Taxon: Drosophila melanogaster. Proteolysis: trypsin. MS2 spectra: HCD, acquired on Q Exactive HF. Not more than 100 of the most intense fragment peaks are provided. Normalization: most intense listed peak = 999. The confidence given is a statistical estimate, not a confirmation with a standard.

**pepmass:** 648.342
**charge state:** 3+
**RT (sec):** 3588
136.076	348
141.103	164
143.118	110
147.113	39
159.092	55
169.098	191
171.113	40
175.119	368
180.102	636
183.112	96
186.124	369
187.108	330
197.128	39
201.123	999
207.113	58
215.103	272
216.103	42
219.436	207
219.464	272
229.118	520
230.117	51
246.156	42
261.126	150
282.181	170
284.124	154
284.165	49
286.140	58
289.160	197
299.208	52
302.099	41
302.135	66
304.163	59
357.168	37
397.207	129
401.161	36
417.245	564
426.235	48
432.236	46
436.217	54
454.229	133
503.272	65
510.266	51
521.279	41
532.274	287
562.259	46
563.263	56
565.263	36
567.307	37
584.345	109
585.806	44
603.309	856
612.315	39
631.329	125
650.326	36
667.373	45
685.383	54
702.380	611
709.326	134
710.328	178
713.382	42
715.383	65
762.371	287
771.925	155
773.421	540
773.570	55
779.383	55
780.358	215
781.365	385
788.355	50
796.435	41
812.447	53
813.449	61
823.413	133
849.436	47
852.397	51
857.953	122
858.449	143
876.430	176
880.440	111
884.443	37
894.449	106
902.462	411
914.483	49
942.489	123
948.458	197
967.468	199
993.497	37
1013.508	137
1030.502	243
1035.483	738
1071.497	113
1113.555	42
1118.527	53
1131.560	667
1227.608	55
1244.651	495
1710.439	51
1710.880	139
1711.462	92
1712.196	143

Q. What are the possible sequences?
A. VEGDLK(cam)LTQEAVADLER (very likely)

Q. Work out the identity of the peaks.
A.
201.123,a_2
603.309,y_5
1131.560,y_10
702.380,y_6
417.245,y_3
773.421,y_7
229.118,b_2
1244.651,y_11
902.462,y_8
175.119,y_1
532.274,y_4
1030.502,y_9
876.430,b_16-NH3 2+
771.925,y_13 2+
858.449,y_15 2+ 13C
1013.508,y_9-NH3
857.953,y_15 2+
143.118,internal AV-CO
715.383,y_12 2+
304.163,y_2
286.140,b_3
1227.608,y_11-NH3
812.447,b_7
299.208,internal LK(cam)
849.436,y_15-NH3 2+
585.806,b_10 2+
1113.555,y_10-H2O
521.279,b_9 2+
302.099,internal EGD
171.113,internal AV
612.315,b_11-H2O 2+
884.443,y_8-H2O
401.161,b_4

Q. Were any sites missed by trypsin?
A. No missed sites.

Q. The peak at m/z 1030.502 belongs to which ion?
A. m/z 1030.502 is assigned as y_9, that is, the last 9 residues (QEAVADLER), charge 1+.